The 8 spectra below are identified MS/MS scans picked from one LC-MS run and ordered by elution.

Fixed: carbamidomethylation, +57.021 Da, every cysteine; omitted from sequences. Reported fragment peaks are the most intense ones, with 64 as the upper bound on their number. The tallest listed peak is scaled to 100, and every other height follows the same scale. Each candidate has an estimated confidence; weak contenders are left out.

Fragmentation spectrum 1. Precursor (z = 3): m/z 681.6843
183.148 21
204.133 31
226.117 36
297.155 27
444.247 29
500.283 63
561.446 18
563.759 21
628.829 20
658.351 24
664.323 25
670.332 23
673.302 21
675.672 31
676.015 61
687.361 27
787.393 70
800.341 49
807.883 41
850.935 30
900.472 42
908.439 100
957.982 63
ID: KVDTASNQGNKLESAPAQGK
Match confidence: strong
Fragment ions:
183.148 21 ?
204.133 31 y2
226.117 36 ?
297.155 27 internal-PAQ
444.247 29 b4
500.283 63 y5
561.446 18 ?
563.759 21 ?
628.829 20 b12²⁺
658.351 24 y7
664.323 25 ?
670.332 23 ?
673.302 21 ?
675.672 31 prec-H2O³⁺
676.015 61 prec-NH3³⁺
687.361 27 ?
787.393 70 y8
800.341 49 ?
807.883 41 ?
850.935 30 y17²⁺
900.472 42 y9
908.439 100 y18²⁺
957.982 63 y19²⁺

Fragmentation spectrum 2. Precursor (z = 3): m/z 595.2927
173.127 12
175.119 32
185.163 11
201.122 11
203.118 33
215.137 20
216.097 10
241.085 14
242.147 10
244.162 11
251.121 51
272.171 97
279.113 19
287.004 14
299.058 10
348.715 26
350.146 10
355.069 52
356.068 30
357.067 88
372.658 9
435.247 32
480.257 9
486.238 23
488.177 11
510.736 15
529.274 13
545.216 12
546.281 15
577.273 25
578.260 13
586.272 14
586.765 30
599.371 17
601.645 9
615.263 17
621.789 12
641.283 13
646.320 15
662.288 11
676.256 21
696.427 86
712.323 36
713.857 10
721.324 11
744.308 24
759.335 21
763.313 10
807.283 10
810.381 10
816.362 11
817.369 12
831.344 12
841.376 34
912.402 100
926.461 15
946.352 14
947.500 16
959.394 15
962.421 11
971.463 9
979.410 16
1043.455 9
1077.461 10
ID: KNQDEESQEPPELLK
Match confidence: very strong
Fragment ions:
173.127 12 ?
175.119 32 ?
185.163 11 ?
201.122 11 ?
203.118 33 ?
215.137 20 ?
216.097 10 ?
241.085 14 ?
242.147 10 ?
244.162 11 ?
251.121 51 ?
272.171 97 ?
279.113 19 ?
287.004 14 ?
299.058 10 ?
348.715 26 y6²⁺
350.146 10 ?
355.069 52 ?
356.068 30 ?
357.067 88 ?
372.658 9 b6²⁺
435.247 32 ?
480.257 9 ?
486.238 23 ?
488.177 11 ?
510.736 15 ?
529.274 13 ?
545.216 12 ?
546.281 15 ?
577.273 25 ?
578.260 13 ?
586.272 14 ?
586.765 30 ?
599.371 17 y5
601.645 9 ?
615.263 17 b5
621.789 12 ?
641.283 13 ?
646.320 15 ?
662.288 11 ?
676.256 21 ?
696.427 86 y6
712.323 36 ?
713.857 10 ?
721.324 11 ?
744.308 24 b6
759.335 21 ?
763.313 10 ?
807.283 10 ?
810.381 10 b14-H2O²⁺
816.362 11 ?
817.369 12 ?
831.344 12 b7
841.376 34 ?
912.402 100 ?
926.461 15 ?
946.352 14 ?
947.500 16 ?
959.394 15 b8
962.421 11 ?
971.463 9 ?
979.410 16 ?
1043.455 9 ?
1077.461 10 ?

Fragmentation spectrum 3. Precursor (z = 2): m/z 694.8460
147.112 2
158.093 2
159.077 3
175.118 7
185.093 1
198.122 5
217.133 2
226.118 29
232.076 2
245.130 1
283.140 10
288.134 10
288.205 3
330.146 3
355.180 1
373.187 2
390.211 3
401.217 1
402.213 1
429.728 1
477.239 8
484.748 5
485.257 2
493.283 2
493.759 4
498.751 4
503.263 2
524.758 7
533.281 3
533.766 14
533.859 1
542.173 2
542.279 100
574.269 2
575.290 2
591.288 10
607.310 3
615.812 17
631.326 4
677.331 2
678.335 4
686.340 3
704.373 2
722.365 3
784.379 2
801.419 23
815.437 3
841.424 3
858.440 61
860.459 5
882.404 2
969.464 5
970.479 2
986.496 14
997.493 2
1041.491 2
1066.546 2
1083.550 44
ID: ASFPQGPINSTNR
Match confidence: very strong
Fragment ions:
147.112 2 ?
158.093 2 y1-NH3
159.077 3 b2
175.118 7 y1
185.093 1 ?
198.122 5 internal-PQ-CO
217.133 2 internal-FP-CO
226.118 29 internal-PQ
232.076 2 ?
245.130 1 internal-FP
283.140 10 internal-PQG
288.134 10 b3-H2O
288.205 3 ?
330.146 3 ?
355.180 1 ?
373.187 2 y3-NH3
390.211 3 y3
401.217 1 y7²⁺
402.213 1 ?
429.728 1 y8²⁺
477.239 8 y4
484.748 5 y9-H2O²⁺
485.257 2 ?
493.283 2 ?
493.759 4 y9²⁺
498.751 4 ?
503.263 2 ?
524.758 7 ?
533.281 3 y10-H2O²⁺
533.766 14 y10-NH3²⁺
533.859 1 ?
542.173 2 ?
542.279 100 y10²⁺
574.269 2 ?
575.290 2 ?
591.288 10 y5
607.310 3 y11-NH3²⁺
615.812 17 y11²⁺
631.326 4 ?
677.331 2 ?
678.335 4 ?
686.340 3 prec-NH3²⁺
704.373 2 y6
722.365 3 ?
784.379 2 y7-NH3
801.419 23 y7
815.437 3 ?
841.424 3 y8-NH3
858.440 61 y8
860.459 5 ?
882.404 2 ?
969.464 5 y9-NH3
970.479 2 ?
986.496 14 y9
997.493 2 ?
1041.491 2 ?
1066.546 2 ?
1083.550 44 y10

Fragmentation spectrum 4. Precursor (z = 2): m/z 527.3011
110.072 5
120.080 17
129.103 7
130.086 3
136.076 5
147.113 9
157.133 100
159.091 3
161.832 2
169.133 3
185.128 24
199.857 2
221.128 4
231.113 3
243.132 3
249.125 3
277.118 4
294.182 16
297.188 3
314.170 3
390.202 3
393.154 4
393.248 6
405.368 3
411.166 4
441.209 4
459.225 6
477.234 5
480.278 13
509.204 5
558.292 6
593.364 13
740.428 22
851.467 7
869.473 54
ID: AIEFLSVFK
Match confidence: very strong
Fragment ions:
110.072 5 ?
120.080 17 immonium F
129.103 7 y1-H2O
130.086 3 y1-NH3
136.076 5 ?
147.113 9 y1
157.133 100 a2
159.091 3 ?
161.832 2 ?
169.133 3 ?
185.128 24 b2
199.857 2 ?
221.128 4 ?
231.113 3 ?
243.132 3 internal-IE
249.125 3 internal-EF-CO
277.118 4 internal-EF
294.182 16 y2
297.188 3 y5²⁺
314.170 3 b3
390.202 3 internal-IEF
393.154 4 ?
393.248 6 y3
405.368 3 ?
411.166 4 ?
441.209 4 ?
459.225 6 ?
477.234 5 internal-EFLS
480.278 13 y4
509.204 5 ?
558.292 6 ?
593.364 13 y5
740.428 22 y6
851.467 7 y7-H2O
869.473 54 y7

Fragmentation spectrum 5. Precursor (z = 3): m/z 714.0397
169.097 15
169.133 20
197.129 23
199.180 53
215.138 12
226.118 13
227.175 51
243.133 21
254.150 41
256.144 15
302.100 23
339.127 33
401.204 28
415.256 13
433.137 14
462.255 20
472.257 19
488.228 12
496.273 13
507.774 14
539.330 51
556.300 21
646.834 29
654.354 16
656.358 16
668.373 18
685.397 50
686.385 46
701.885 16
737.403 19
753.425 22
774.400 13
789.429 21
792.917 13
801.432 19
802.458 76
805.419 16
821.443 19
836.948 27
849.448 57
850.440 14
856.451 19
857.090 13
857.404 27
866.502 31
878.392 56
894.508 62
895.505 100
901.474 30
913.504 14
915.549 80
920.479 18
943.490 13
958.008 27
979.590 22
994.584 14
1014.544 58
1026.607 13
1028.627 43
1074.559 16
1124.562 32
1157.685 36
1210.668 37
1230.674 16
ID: TRYEDVNPWLLVDPVAPR
Match confidence: strong
Fragment ions:
169.097 15 ?
169.133 20 ?
197.129 23 ?
199.180 53 ?
215.138 12 ?
226.118 13 ?
227.175 51 ?
243.133 21 ?
254.150 41 ?
256.144 15 ?
302.100 23 ?
339.127 33 ?
401.204 28 ?
415.256 13 ?
433.137 14 ?
462.255 20 ?
472.257 19 ?
488.228 12 b8²⁺
496.273 13 ?
507.774 14 ?
539.330 51 y5
556.300 21 ?
646.834 29 ?
654.354 16 y6
656.358 16 ?
668.373 18 ?
685.397 50 ?
686.385 46 ?
701.885 16 ?
737.403 19 ?
753.425 22 y7
774.400 13 ?
789.429 21 ?
792.917 13 ?
801.432 19 ?
802.458 76 ?
805.419 16 ?
821.443 19 ?
836.948 27 ?
849.448 57 ?
850.440 14 ?
856.451 19 ?
857.090 13 ?
857.404 27 ?
866.502 31 y8
878.392 56 b7
894.508 62 ?
895.505 100 ?
901.474 30 ?
913.504 14 ?
915.549 80 ?
920.479 18 ?
943.490 13 ?
958.008 27 ?
979.590 22 y9
994.584 14 ?
1014.544 58 ?
1026.607 13 ?
1028.627 43 ?
1074.559 16 ?
1124.562 32 ?
1157.685 36 ?
1210.668 37 ?
1230.674 16 ?
Further peaks fit a co-eluting peptide: VRTDITYPAGFMDVISIDK, 3+, precursor 714.37. Ions: y4 462.255, b6 686.385, y7 789.429, b7 849.448, y8 920.479, b10 1074.559, y10 1124.562

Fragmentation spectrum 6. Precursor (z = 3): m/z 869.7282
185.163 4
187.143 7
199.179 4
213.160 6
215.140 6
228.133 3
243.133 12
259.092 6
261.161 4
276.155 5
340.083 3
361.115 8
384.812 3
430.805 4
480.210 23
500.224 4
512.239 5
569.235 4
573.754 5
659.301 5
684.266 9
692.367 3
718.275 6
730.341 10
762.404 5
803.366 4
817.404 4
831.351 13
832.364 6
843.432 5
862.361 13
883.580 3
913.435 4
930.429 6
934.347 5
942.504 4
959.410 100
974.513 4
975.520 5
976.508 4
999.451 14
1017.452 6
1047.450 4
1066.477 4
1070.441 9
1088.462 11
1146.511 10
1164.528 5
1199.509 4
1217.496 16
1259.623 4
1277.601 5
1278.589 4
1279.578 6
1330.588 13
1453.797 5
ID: AECLEDLVSFIIEEPPQDMDEK
Match confidence: very strong
Fragment ions:
185.163 4 internal-LV-CO
187.143 7 ?
199.179 4 ?
213.160 6 internal-LV
215.140 6 internal-LE-CO
228.133 3 ?
243.133 12 internal-LE
259.092 6 internal-EE
261.161 4 internal-FI
276.155 5 y2
340.083 3 ?
361.115 8 b3
384.812 3 ?
430.805 4 ?
480.210 23 y8²⁺
500.224 4 ?
512.239 5 ?
569.235 4 internal-PPQDM
573.754 5 ?
659.301 5 ?
684.266 9 internal-PPQDMD
692.367 3 ?
718.275 6 b6
730.341 10 ?
762.404 5 ?
803.366 4 ?
817.404 4 ?
831.351 13 b7
832.364 6 ?
843.432 5 ?
862.361 13 y7
883.580 3 ?
913.435 4 ?
930.429 6 b8
934.347 5 ?
942.504 4 ?
959.410 100 y8
974.513 4 ?
975.520 5 ?
976.508 4 ?
999.451 14 b9-H2O
1017.452 6 b9
1047.450 4 ?
1066.477 4 ?
1070.441 9 y9-H2O
1088.462 11 y9
1146.511 10 b10-H2O
1164.528 5 b10
1199.509 4 y10-H2O
1217.496 16 y10
1259.623 4 b11-H2O
1277.601 5 b11
1278.589 4 ?
1279.578 6 ?
1330.588 13 y11
1453.797 5 ?

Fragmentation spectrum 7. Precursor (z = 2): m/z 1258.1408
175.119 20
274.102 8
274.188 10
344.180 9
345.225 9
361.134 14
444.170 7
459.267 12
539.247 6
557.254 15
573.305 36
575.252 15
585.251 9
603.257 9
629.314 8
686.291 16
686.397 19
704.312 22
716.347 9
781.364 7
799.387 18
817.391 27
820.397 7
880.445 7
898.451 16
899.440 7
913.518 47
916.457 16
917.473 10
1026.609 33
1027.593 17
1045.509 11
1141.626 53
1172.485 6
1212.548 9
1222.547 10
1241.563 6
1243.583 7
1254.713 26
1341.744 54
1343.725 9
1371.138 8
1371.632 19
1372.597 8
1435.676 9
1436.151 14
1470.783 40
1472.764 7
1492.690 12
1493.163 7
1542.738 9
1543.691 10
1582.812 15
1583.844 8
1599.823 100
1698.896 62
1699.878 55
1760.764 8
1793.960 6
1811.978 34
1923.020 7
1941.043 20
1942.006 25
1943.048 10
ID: TSGDTLELVEESLDINLLNNAVR
Match confidence: very strong
Fragment ions:
175.119 20 y1
274.102 8 internal-GDT
274.188 10 y2
344.180 9 internal-TLE
345.225 9 y3
361.134 14 b4
444.170 7 b5-H2O
459.267 12 y4
539.247 6 ?
557.254 15 b6-H2O
573.305 36 y5
575.252 15 ?
585.251 9 ?
603.257 9 ?
629.314 8 ?
686.291 16 b7-H2O
686.397 19 y6
704.312 22 b7
716.347 9 ?
781.364 7 ?
799.387 18 b8-H2O
817.391 27 b8
820.397 7 ?
880.445 7 ?
898.451 16 b9-H2O
899.440 7 ?
913.518 47 y8
916.457 16 b9
917.473 10 ?
1026.609 33 y9
1027.593 17 ?
1045.509 11 b10
1141.626 53 y10
1172.485 6 ?
1212.548 9 ?
1222.547 10 ?
1241.563 6 ?
1243.583 7 b12-H2O
1254.713 26 y11
1341.744 54 y12
1343.725 9 ?
1371.138 8 ?
1371.632 19 ?
1372.597 8 ?
1435.676 9 ?
1436.151 14 ?
1470.783 40 y13
1472.764 7 ?
1492.690 12 ?
1493.163 7 ?
1542.738 9 ?
1543.691 10 ?
1582.812 15 y14-NH3
1583.844 8 ?
1599.823 100 y14
1698.896 62 y15
1699.878 55 ?
1760.764 8 ?
1793.960 6 y16-H2O
1811.978 34 y16
1923.020 7 y17-H2O
1941.043 20 y17
1942.006 25 ?
1943.048 10 ?

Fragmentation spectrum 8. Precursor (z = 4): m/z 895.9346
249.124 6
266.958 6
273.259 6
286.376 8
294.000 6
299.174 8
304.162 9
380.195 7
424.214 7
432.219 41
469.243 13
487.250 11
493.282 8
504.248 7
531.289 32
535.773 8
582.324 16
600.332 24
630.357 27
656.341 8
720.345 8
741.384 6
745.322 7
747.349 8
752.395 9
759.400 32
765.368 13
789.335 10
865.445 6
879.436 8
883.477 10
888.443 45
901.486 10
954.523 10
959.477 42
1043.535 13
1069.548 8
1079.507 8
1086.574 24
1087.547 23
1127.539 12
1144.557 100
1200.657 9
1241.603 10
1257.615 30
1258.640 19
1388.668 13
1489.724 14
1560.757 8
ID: ASGASILSTLANLEGEETFEATMLGQAEEVVQER
Match confidence: strong
Fragment ions:
249.124 6 internal-TF
266.958 6 ?
273.259 6 ?
286.376 8 ?
294.000 6 ?
299.174 8 ?
304.162 9 y2
380.195 7 ?
424.214 7 ?
432.219 41 y3
469.243 13 b6-H2O
487.250 11 b6
493.282 8 ?
504.248 7 ?
531.289 32 y4
535.773 8 ?
582.324 16 b7-H2O
600.332 24 b7
630.357 27 y5
656.341 8 ?
720.345 8 ?
741.384 6 y6-H2O
745.322 7 ?
747.349 8 ?
752.395 9 ?
759.400 32 y6
765.368 13 ?
789.335 10 ?
865.445 6 ?
879.436 8 ?
883.477 10 b10-H2O
888.443 45 y7
901.486 10 b10
954.523 10 b11-H2O
959.477 42 y8
1043.535 13 ?
1069.548 8 b12-NH3
1079.507 8 ?
1086.574 24 b12
1087.547 23 y9
1127.539 12 y10-NH3
1144.557 100 y10
1200.657 9 ?
1241.603 10 ?
1257.615 30 ?
1258.640 19 ?
1388.668 13 y12
1489.724 14 y13
1560.757 8 y14

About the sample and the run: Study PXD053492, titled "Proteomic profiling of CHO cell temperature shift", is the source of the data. Taxon: Cricetulus griseus. The sample: strain: CHO-K1 (monoclonal antibody producing); material: cells; medium: SFM-II; treatment: temperature shift to 31 °C. Protein digestion was performed with trypsin. The instrument in this experiment was Orbitrap Eclipse; ions were fragmented by HCD.